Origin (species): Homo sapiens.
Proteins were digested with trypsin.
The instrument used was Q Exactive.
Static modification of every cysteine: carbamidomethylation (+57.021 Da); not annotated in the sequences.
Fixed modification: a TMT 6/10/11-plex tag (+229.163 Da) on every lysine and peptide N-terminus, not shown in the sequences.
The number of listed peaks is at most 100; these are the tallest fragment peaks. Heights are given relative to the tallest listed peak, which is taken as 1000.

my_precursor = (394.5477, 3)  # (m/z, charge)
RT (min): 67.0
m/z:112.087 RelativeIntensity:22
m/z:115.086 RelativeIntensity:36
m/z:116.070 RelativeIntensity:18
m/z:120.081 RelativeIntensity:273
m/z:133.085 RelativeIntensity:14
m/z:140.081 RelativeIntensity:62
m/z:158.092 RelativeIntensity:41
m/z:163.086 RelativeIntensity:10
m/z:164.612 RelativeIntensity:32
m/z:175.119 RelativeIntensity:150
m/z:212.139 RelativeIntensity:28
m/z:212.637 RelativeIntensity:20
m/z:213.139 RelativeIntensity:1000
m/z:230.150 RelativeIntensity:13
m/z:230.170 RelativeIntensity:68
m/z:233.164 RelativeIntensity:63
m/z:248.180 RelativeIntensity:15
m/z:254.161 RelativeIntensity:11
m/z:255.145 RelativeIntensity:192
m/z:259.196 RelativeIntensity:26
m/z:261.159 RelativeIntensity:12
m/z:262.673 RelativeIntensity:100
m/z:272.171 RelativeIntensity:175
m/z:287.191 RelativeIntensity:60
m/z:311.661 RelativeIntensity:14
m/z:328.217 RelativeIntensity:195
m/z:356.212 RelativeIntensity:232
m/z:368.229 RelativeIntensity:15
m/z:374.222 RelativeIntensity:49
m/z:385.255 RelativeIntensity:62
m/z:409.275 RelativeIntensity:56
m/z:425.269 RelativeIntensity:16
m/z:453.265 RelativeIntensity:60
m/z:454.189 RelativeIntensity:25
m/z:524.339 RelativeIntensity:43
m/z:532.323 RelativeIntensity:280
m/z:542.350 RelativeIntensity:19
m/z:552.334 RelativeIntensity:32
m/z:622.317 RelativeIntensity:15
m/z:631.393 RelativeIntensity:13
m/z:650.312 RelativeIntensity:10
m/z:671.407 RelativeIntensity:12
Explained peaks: 112.09 (imm. R-NH3) | 120.08 (imm. F) | 158.09 (y1-NH3) | 175.12 (y1) | 230.17 (intact tag) | 233.16 (FL-CO internal) | 254.16 (y2-H2O) | 255.15 (y2-NH3) | 259.20 (a1) | 261.16 (FL internal) | 272.17 (y2) | 287.19 (b1) | 356.21 (b2-H3PO4) | 368.23 (y3-NH3) | 385.26 (y3) | 453.27 (b3-H3PO4) | 454.19 (b2) | 532.32 (y4) | 552.33 (b4-H3PO4) | 622.32 (a4) | 631.39 (y5) | 650.31 (b4)
Sequence: GS[+79.9663]PVFLPR 99%
Mods: phosphorylation on S2
Formula: C49[13C]4H86N12[15N]O15P
Share of listed intensity explained: 51%
Bond coverage: 7 of 7
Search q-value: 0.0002
Source protein: Cyclin-dependent kinase 12 (CDK12, Q9NYV4)
Protein positions: 422-429
Species: Homo sapiens
Measured neutral mass: 1180.621 Da
Residues the ladder does not order: none